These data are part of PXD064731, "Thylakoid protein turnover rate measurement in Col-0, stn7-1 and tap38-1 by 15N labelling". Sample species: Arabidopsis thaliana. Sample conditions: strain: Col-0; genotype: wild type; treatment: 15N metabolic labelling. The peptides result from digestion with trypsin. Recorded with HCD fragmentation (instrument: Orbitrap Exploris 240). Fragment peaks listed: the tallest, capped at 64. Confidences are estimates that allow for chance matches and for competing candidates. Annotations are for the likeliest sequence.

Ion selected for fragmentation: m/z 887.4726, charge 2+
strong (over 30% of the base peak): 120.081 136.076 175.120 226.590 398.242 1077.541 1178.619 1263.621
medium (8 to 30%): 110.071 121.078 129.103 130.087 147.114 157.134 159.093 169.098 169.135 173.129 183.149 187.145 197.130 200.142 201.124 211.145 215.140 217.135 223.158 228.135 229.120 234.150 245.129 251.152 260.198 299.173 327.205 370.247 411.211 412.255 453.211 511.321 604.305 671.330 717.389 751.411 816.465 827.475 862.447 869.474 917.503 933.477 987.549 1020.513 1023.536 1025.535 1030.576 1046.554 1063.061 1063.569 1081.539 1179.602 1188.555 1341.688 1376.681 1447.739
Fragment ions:
159.09,immonium W
175.12,y1
200.14,a3
228.14,b3
327.21,b4
370.25,a5
398.24,b5
511.32,b6
862.45,y8
933.48,y9
1020.51,y10
1077.54,y11
1263.62,y12
1376.68,y13
1447.74,y14
Assignment: AGVVALWGSAGMISAIDR
Confidence: 99%
Mods: none; Formula: C78H128N22O23S; Explained intensity: 35%; Cleavages seen: 9 of 17; Source protein: Protein CURVATURE THYLAKOID 1B, chloroplastic (CURT1B, Q8LCA1); Protein positions: 109-126; Observed mass: 1772.931 Da; Peptide ends: one end was not made by the enzyme